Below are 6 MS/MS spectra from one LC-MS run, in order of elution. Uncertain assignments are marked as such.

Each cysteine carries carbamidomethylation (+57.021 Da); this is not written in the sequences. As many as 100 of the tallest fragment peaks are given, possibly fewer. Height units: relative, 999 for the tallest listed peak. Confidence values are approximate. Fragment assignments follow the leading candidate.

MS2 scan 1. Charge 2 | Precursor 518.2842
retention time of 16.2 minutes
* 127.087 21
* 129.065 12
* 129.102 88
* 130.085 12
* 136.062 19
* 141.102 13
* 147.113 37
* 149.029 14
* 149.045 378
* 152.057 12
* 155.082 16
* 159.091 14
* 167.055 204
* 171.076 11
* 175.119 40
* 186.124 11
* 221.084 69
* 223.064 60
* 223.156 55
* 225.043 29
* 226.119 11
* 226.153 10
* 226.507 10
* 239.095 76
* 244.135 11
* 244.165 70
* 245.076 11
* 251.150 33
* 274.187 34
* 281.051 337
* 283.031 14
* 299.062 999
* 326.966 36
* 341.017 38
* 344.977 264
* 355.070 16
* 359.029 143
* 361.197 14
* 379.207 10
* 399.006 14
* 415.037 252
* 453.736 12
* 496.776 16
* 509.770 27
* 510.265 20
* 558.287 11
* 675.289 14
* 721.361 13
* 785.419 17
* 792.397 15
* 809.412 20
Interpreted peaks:
129.102 → y1-H2O
130.085 → y1-NH3
147.113 → y1
223.156 → a2
226.153 → y2-H2O
244.165 → y2
251.150 → b2
361.197 → b3-H2O
379.207 → b3
509.770 → p-NH3^2
558.287 → y5
721.361 → b6
785.419 → y7
792.397 → b7
Best candidate: HIQVNQ(deam)APK
Probability: 45%
Also possible: HIQVN(deam)QAPK, 40%; other, 15%
Measured neutral mass: 1034.554 Da

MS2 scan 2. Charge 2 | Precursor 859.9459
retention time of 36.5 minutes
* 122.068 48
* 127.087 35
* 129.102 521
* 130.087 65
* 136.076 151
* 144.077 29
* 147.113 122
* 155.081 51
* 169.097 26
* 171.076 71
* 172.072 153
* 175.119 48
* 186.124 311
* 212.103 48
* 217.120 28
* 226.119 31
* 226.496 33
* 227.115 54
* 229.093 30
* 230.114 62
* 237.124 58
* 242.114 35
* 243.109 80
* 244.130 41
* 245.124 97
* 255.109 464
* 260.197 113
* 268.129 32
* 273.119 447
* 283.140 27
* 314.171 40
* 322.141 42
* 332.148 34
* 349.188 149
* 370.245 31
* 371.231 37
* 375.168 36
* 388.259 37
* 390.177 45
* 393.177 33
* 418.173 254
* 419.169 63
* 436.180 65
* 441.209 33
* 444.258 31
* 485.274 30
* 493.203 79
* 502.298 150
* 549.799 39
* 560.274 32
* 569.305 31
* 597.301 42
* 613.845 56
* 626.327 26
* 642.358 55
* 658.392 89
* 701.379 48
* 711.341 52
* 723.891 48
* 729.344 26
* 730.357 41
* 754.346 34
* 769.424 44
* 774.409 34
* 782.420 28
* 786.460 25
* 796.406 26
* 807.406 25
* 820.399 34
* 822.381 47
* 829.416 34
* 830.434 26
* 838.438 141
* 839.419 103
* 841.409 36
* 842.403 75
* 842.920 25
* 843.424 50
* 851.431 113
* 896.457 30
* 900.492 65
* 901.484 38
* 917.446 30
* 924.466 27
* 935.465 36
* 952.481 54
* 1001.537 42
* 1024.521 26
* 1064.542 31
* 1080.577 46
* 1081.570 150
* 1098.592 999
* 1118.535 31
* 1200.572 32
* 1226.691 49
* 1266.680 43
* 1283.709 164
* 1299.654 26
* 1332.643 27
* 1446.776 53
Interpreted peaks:
129.102 → y1-H2O
130.087 → y1-NH3
136.076 → imm Y
144.077 → a2
147.113 → y1
172.072 → b2
186.124 → internal GK
243.109 → internal NQ
245.124 → a3
255.109 → b3-H2O
260.197 → y2
273.119 → b3
322.141 → internal TYG
349.188 → internal YGK
370.245 → y3-H2O
371.231 → y3-NH3
388.259 → y3
393.177 → internal ATYG
418.173 → b4-H2O
436.180 → b4
441.209 → internal PTNQ
485.274 → y4-NH3
493.203 → b5
502.298 → y4
549.799 → y10^2
597.301 → internal PTNQGV
613.845 → y11^2
642.358 → y12^2
658.392 → y6
723.891 → y13^2
730.357 → b14^2
769.424 → y7-NH3
774.409 → y14^2
786.460 → y7
851.431 → p-NH3^2
900.492 → y8
1001.537 → y9
1080.577 → y10-H2O
1081.570 → y10-NH3
1098.592 → y10
1118.535 → b11
1200.572 → b12-NH3
1226.691 → y11
1266.680 → y12-NH3
1283.709 → y12
1446.776 → y13
Best candidate: (carb)-GATYGKPTNQGVNQLK
Probability: 90%
PTMs: carbamylation on the N-terminus; Share of listed intensity explained: 72%; Measured neutral mass: 1717.877 Da

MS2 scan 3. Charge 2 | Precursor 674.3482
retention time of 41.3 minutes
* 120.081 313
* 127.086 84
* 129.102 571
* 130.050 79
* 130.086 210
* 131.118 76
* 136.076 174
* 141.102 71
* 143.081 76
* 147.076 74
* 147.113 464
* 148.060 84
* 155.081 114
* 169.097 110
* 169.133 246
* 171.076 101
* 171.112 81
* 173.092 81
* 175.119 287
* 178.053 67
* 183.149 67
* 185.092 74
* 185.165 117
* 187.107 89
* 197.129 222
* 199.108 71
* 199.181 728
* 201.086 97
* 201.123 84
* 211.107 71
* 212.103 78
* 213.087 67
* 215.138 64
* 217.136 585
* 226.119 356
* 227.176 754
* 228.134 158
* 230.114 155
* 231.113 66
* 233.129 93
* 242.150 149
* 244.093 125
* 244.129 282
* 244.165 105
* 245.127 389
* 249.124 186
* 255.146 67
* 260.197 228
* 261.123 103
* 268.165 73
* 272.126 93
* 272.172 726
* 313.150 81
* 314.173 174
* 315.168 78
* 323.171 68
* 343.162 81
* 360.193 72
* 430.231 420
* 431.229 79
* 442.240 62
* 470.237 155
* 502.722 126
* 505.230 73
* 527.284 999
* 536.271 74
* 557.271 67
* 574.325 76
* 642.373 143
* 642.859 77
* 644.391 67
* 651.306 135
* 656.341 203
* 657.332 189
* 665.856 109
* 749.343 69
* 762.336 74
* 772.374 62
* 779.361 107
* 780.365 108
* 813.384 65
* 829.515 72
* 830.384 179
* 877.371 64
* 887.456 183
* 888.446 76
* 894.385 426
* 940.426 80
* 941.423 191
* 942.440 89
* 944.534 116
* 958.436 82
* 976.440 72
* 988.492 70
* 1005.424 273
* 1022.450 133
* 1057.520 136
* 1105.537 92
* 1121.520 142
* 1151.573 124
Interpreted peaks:
129.102 → y1-H2O
130.086 → y1-NH3
147.113 → y1
199.181 → a2
227.176 → b2
260.197 → y2
343.162 → internal VQN(deam)
502.722 → y8-H2O^2
536.271 → y4
651.306 → y5
762.336 → y6-NH3
779.361 → y6
780.365 → y6 isotope
830.384 → y7-CH4SO
877.371 → y7-NH3
894.385 → y7
1005.424 → y8-NH3
1022.450 → y8
1057.520 → y9-CH4SO
1121.520 → y9
Best candidate: LLVQN(deam)QDEM(ox)IK
Probability: 95%
PTMs: deamidation on N5 and oxidation on M9; Share of listed intensity explained: 30%; Measured neutral mass: 1346.682 Da

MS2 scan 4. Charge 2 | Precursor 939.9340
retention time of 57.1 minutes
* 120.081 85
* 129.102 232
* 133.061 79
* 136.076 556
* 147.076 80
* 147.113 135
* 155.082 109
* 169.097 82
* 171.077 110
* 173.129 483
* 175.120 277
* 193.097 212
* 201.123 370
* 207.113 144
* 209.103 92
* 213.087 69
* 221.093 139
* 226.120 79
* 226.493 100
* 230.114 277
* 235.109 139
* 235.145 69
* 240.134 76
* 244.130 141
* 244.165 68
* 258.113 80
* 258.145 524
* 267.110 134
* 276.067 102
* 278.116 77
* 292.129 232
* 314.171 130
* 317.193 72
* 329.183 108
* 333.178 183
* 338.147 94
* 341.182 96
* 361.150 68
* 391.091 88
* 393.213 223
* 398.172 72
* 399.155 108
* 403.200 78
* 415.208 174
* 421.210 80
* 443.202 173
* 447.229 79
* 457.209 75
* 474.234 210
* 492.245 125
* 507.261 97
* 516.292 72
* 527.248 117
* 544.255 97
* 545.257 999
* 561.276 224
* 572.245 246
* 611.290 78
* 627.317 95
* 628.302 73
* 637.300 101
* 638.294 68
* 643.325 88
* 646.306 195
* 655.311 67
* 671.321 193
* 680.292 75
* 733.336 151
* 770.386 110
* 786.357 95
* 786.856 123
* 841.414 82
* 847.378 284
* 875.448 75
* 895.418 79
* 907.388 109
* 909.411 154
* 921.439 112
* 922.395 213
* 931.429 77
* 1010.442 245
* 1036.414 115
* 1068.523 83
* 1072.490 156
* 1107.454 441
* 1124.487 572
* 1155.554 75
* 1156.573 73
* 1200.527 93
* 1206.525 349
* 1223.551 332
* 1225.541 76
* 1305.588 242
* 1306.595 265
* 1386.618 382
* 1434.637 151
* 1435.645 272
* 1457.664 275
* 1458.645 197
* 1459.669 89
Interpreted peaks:
129.102 → y1-H2O
136.076 → imm Y
147.113 → y1
173.129 → a2
193.097 → internal GY-CO
201.123 → b2
207.113 → internal YA-CO
213.087 → internal PD
221.093 → internal GY
235.109 → internal YA
240.134 → b3-H2O
258.145 → b3
278.116 → internal NY
292.129 → internal GYA
333.178 → y3
393.213 → a4
398.172 → internal YAY
403.200 → b4-H2O
421.210 → b4
474.234 → b5-H2O
492.245 → b5
527.248 → y5-H2O
545.257 → y5
627.317 → a6
637.300 → b6-H2O
646.306 → y6
655.311 → b6
733.336 → y7
847.378 → y8
1010.442 → y9
1107.454 → y10-NH3
1124.487 → y10
1206.525 → y11-NH3
1223.551 → y11
1386.618 → y12
1457.664 → y13
Best candidate: SLGYAYVNYNSTPDGEK as its M+1 isotope
Probability: 99%
PTMs: none; Share of listed intensity explained: 54%; Measured neutral mass: 1877.853 Da (M+1 peak)

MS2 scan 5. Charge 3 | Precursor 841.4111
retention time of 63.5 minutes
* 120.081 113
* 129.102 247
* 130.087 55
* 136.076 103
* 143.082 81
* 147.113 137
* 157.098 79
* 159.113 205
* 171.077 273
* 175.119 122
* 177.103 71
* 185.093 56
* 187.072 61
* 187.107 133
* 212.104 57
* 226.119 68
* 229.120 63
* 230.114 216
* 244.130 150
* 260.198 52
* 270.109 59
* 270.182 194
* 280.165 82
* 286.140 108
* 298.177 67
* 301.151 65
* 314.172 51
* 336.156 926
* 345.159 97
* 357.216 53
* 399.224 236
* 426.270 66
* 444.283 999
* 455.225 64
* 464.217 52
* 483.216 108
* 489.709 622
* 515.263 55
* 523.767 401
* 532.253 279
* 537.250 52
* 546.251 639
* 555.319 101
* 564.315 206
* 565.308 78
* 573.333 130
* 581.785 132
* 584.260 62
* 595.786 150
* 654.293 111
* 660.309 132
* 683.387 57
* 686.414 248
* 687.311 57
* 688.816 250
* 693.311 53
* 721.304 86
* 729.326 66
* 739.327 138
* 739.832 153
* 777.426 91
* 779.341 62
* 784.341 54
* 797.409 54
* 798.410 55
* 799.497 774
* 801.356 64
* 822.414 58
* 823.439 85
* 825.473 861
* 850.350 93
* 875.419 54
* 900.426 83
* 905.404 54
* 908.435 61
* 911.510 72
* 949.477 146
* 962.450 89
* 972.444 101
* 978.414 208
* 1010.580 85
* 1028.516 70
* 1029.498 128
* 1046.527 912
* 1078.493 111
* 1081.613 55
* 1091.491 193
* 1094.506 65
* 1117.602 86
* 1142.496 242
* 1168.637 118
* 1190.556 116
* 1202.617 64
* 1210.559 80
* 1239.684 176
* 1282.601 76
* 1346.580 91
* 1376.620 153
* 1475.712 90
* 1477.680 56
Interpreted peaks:
120.081 → imm F
129.102 → y1-H2O
130.087 → y1-NH3
147.113 → y1
159.113 → a2
187.107 → b2
270.109 → internal PGD
286.140 → internal VEG
399.224 → internal LVEG
483.216 → internal PGDNV
489.709 → b8^2
523.767 → y10^2
537.250 → b9-H2O^2
546.251 → b9^2
564.315 → y5
595.786 → b10^2
660.309 → b11^2
688.816 → b12^2
693.311 → a6
721.304 → b6
777.426 → y7
850.350 → b7
875.419 → y8-NH3
949.477 → y9
978.414 → b8
1028.516 → y10-H2O
1029.498 → y10-NH3
1046.527 → y10
1091.491 → b9
1190.556 → b10
1202.617 → y12
1376.620 → b12
1475.712 → b13
Best candidate: SVEMHHEQLVEGVPGDNVGFNVK as its M+1 isotope
Probability: 99%
PTMs: none; Share of listed intensity explained: 40%; Measured neutral mass: 2521.211 Da (M+1 peak)

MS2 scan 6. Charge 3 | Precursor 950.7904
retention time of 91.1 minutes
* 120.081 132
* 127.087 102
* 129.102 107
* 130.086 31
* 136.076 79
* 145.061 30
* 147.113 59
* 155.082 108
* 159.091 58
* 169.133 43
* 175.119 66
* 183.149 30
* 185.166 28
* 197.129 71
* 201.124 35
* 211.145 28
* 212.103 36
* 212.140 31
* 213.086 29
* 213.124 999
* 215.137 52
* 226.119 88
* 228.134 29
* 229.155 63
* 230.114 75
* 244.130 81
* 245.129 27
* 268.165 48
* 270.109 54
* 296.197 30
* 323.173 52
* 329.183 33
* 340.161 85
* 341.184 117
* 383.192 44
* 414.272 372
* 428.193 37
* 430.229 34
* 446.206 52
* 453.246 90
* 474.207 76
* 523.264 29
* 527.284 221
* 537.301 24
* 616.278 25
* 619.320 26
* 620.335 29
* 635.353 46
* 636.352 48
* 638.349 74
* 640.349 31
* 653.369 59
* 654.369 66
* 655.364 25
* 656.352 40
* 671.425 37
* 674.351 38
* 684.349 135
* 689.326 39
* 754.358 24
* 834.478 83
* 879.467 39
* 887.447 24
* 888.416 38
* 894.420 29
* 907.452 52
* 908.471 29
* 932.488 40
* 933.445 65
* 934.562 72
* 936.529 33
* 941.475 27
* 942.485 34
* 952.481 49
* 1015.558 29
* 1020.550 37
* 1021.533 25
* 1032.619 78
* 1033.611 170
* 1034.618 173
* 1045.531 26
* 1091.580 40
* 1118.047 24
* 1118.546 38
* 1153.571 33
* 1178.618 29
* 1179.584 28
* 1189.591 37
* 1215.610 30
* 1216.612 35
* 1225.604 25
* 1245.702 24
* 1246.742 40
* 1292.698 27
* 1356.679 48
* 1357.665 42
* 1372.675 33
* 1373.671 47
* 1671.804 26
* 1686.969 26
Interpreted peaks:
120.081 → imm F
127.087 → a2
129.102 → y1-H2O
130.086 → y1-NH3
136.076 → imm Y
147.113 → y1
155.082 → b2
159.091 → imm W
228.134 → internal AGV
268.165 → internal IPG
270.109 → b3
414.272 → y4
446.206 → a5
474.207 → b5
537.301 → y10-H2O^2
616.278 → b7
689.326 → b15-NH3^2
754.358 → b9-H2O
834.478 → y8
1020.550 → y9
1091.580 → y10
1118.047 → y21^2
1118.546 → y21^2 isotope
1153.571 → y22^2
1178.618 → y11
1671.804 → y15
Best candidate: GPN(deam)GFAAGVAAQHSQDYSAWYGSIPGLK
Probability: 90%
PTMs: deamidation on N3; Share of listed intensity explained: 27%; Measured neutral mass: 2849.349 Da

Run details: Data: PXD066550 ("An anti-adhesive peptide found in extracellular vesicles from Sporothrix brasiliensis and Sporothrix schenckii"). The biological source of the sample is Sporothrix sp. EVs lyophilized, bead-lysed in 8 M urea, reduced (DTT), alkylated (iodoacetamide), trypsin-digested, stage-tip desalted; nanoLC C18 90-min gradient on Orbitrap Exploris 480, DDA with HCD. Protease used: trypsin. Acquired on Orbitrap Exploris 480 with HCD.